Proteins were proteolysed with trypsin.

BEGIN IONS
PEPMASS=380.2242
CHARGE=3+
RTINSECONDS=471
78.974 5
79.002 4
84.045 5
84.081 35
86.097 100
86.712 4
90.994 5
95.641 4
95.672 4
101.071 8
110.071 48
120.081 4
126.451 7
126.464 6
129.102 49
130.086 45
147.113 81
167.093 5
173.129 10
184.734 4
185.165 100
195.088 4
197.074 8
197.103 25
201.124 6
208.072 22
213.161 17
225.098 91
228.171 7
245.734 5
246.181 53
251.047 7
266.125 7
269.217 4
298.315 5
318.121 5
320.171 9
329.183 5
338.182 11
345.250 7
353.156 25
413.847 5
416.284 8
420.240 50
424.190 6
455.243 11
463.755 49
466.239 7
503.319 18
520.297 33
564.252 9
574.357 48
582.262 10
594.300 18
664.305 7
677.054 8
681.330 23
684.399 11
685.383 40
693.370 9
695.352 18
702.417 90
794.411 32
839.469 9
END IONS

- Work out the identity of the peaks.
  immonium Q-NH3 84.05 | immonium K-NH3 84.08 | immonium L/I 86.10 | immonium Q 101.07 | immonium H 110.07 | y1-H2O 129.10 | y1-NH3 130.09 | y1 147.11 | y3++ 173.13 | a2 185.17 | int. SH-CO 197.10 | int. LS 201.12 | b2 213.16 | int. SH 225.10 | y2-H2O 228.17 | y2 246.18 | int. HQ 266.13 | int. LSH-H2O 320.17 | int. ASAV 329.18 | int. LSH 338.18 | y3 345.25 | int. SHQ 353.16 | y4 416.28 | y8++ 420.24 | y9-NH3++ 455.24 | y9++ 463.76 | int. LSHQ 466.24 | y5 503.32 | y10++ 520.30 | y6 574.36 | y7-H2O 684.40 | y7-NH3 685.38 | y7 702.42 | b8 794.41 | y8 839.47

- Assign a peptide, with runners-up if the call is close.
  * VLSHQASAVVK: very strong

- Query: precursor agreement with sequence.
  The calculated m/z is 380.2241, so the error is +0.1 ppm.

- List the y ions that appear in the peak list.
  y1, y2, y3, y4, y5, y6, y7, y8, y9 and y10.

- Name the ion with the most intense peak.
  For m/z 86.097, the assignment is immonium L/I: the immonium ion of leucine or isoleucine.

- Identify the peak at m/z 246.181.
  You are looking at y2 at m/z 246.181, which corresponds to the last 2 residues (VK), charge 1+.